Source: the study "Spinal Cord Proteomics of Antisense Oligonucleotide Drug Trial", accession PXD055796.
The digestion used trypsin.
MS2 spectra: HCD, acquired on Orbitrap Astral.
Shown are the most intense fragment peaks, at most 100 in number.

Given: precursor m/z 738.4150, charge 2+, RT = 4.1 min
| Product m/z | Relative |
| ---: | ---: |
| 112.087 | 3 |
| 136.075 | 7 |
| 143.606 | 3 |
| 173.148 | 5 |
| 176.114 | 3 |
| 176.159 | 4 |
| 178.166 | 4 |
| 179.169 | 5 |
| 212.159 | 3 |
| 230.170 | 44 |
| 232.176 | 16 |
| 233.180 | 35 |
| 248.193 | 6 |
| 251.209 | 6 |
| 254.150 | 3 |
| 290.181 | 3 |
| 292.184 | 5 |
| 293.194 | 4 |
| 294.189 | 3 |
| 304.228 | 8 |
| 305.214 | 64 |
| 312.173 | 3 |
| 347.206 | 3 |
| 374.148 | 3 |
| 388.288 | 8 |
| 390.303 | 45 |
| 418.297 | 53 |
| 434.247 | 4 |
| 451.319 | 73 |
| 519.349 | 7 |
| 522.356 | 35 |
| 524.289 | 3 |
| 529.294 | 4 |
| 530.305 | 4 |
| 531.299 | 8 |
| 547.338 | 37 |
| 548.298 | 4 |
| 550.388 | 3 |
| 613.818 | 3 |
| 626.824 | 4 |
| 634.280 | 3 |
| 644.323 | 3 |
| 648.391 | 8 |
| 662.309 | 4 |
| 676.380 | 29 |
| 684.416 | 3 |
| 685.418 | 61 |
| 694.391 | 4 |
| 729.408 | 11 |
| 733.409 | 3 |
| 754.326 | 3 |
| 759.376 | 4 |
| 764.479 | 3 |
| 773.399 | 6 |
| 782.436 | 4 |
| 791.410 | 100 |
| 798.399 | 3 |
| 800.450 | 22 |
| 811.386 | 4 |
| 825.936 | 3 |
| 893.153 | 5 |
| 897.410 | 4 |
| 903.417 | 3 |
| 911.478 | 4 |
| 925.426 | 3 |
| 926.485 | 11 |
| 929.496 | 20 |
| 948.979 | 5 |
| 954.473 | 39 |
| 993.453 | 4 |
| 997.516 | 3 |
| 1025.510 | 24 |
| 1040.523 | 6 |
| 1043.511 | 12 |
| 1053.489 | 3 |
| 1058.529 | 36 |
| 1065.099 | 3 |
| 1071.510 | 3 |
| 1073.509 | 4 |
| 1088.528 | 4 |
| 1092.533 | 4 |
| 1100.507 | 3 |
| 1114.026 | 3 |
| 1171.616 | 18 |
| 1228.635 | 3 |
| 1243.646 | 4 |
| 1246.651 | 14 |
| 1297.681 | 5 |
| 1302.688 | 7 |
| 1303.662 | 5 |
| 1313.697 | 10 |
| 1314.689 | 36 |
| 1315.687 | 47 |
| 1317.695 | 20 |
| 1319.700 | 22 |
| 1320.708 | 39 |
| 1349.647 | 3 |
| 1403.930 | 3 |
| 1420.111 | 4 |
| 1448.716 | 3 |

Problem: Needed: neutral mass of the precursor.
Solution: Computed: 1474.815 Da. Method: (m/z − 1.00728) × 2.

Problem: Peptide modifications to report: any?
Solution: Yes. Present: a TMTpro tag on the N-terminus and a TMTpro tag on K7.

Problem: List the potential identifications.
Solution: {"[TMTpro]-IEEDYAK[TMTpro]": "99%"}

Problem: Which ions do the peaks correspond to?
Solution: 136.075 Imm-Y; 305.214 whole tag; 390.303 a1; 418.297 b1; 451.319 y1; 519.349 a2; 522.356 y2; 547.338 b2; 648.391 a3; 676.380 b3; 685.418 y3; 729.408 p-H2O 2+; 773.399 b4-H2O; 782.436 y4-H2O; 791.410 b4; 800.450 y4; 911.478 y5-H2O; 929.496 y5; 954.473 b5; 997.516 a6; 1025.510 b6; 1040.523 y6-H2O; 1058.529 y6